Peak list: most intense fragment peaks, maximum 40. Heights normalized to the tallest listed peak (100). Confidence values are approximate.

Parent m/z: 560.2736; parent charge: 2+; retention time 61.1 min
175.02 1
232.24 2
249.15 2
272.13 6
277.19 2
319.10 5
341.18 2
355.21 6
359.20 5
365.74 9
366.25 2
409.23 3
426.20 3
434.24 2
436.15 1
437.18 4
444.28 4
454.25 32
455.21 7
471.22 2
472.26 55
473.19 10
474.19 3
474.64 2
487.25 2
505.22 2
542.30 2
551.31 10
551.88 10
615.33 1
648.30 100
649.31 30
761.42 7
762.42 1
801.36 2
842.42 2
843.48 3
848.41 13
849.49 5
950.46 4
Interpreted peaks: y2 = 232.24, y3 = 319.10, y6 = 648.30, y7 = 761.42, y8 = 848.41, b3 = 272.13, b4 = 359.20, b5 = 472.26, b8 = 801.36, b4-H2O = 341.18, b5-H2O = 454.25, a5 = 444.28, b5-H2O M+1 = 455.21, b5 M+1 = 473.19, y6 M+1 = 649.31, y7 M+1 = 762.42, y8 M+1 = 849.49
Leading candidate: GDVSLPTMSGR (0.99)
PTMs: none | Chemical formula: C45H78N14O17S | Precursor mass error: -5.7 ppm | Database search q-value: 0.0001 | Order taken from the database: G1-V3, P6-M8, G10-R11

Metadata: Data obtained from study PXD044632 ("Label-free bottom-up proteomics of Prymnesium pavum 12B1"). The biological source of the sample is Prymnesium parvum. Conditions of this sample: strain: 12B1; material: lyophilized cell pellet; extract: tryptic peptides (urea/SDS lysate). The digesting enzyme was trypsin. The instrument in this experiment was Orbitrap Fusion; ions were fragmented by CID. Fragment tolerance: 0.5 m/z.